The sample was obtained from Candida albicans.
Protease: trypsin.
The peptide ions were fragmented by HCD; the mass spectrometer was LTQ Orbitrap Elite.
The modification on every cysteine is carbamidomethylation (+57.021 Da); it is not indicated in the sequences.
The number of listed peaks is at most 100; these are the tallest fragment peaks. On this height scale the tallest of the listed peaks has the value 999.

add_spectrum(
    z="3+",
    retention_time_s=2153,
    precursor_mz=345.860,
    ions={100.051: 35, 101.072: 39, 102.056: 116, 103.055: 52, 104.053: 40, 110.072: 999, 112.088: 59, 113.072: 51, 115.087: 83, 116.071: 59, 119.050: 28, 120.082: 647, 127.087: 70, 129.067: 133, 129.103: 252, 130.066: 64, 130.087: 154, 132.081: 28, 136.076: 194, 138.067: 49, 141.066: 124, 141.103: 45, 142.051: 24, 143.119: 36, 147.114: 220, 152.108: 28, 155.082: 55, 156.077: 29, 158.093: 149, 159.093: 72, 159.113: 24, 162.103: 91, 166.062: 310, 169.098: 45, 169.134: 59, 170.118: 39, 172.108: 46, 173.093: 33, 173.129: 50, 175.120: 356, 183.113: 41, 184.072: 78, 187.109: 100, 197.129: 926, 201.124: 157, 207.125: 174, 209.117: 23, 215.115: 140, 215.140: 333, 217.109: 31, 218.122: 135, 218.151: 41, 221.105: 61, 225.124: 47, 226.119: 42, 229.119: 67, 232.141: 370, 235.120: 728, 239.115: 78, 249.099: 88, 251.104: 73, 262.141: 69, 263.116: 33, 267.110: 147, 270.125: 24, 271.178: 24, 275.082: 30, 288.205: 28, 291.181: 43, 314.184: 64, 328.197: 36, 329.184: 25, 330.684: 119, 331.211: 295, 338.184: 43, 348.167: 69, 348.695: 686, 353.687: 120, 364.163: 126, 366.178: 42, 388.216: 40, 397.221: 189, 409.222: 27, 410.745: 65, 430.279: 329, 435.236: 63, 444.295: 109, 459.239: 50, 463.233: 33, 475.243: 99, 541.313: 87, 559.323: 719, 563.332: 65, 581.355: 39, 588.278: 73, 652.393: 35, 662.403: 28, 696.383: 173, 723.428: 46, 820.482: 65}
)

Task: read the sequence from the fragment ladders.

Neutral mass 1034.558 Da (precursor m/z 345.860, 3+).

y fragments, read from the C-terminus, starting with one water and one proton (19.018):
y1 175.120: +156.102 = R
y2 232.141: +57.021 = G
y3 331.211: +99.070 = V
y4 430.279: +99.068 = V
y5 559.323: +129.044 = E
y6 696.383: +137.060 = H
End of the y ladder to MH+: 339.18 = a gap of unknown composition

Partial sequence: <gap 339.18>HEVVGR.

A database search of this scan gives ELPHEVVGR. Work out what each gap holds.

339.18 = ELP (calculated 339.179)
The whole peptide comes to 1034.551 Da, against 1034.558 measured.

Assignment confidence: 99%
Identified fragments: 110.072 = immonium H | 235.120 = internal-PH | 559.323 = y5 | 348.695 = y6++ | 232.141 = y2 | 175.120 = y1 | 215.140 = a2 | 430.279 = y4 | 331.211 = y3 | 397.221 = y7++ | 207.125 = internal-PH-CO | 696.383 = y6 | 201.124 = internal-EV-CO | 158.093 = y1-NH3 | 267.110 = internal-HE | 215.115 = y2-NH3 | 364.163 = internal-PHE | 102.056 = a1 | 249.099 = internal-HE-H2O | 541.313 = y5-H2O | 239.115 = internal-HE-CO | 588.278 = b5-H2O | 348.167 = internal-HEV-H2O | 229.119 = internal-EV | 314.184 = y3-NH3 | 112.088 = immonium R-NH3 | 459.239 = b4-H2O | 225.124 = b2-H2O | 366.178 = internal-HEV | 388.216 = y7-H2O++ | 463.233 = internal-PHEV